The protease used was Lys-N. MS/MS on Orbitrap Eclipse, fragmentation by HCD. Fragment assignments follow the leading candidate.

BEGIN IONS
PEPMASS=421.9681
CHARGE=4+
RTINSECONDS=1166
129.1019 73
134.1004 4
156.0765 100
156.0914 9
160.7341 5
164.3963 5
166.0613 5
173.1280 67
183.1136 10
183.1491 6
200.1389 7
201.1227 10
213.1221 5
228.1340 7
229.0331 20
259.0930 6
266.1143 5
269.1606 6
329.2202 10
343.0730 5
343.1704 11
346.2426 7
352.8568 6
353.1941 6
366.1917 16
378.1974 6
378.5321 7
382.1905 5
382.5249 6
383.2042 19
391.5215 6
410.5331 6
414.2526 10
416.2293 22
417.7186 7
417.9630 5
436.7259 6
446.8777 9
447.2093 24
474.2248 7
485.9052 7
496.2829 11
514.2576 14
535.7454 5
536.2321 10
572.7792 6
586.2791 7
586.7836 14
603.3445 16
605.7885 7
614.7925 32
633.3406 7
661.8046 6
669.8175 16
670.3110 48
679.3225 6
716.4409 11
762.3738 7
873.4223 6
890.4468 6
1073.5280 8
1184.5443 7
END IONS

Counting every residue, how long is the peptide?
It has 15 residues.

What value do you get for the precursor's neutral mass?
Neutral mass = 4 × (m/z − 1.00728) = 1683.843 Da.

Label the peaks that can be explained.
156.0765 → y1 +H
269.1606 → y2 +I
383.2042 → y3 +N
496.2829 → y4 +I
633.3406 → y5 +H
890.4468 → y7 +QE
514.2576 → y8^2 +H
343.1704 → y8^3
586.2791 → y10^2 +SG
614.7925 → y11^2 +G
485.9052 → y13^3 +VQ
329.2202 → b3 +KTV
873.4223 → y7-NH3
436.7259 → y7-H2O^2
605.7885 → y11-H2O^2
669.8175 → y12-H2O^2
670.3110 → y12-NH3^2
213.1221 → b2-NH3
586.7836 → b11-NH3^2
417.7186 → prec-NH3^4
173.1280 → int. TV-CO
183.1136 → int. TV-H2O
200.1389 → int. VQ-CO
201.1227 → int. TV
228.1340 → int. VQ

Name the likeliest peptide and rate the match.
  KTVQGSGHQEHINIH	high, 99%

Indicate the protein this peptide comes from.
Src substrate cortactin (CTTN, Q14247), residues 42 to 56.

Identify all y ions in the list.
y1, y2, y3, y4, y5, y7, y8, y10, y11 and y13.

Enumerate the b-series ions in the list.
b3.

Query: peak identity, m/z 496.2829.
Ion y4 is the peak at m/z 496.2829: the last 4 residues (INIH), charge 1+.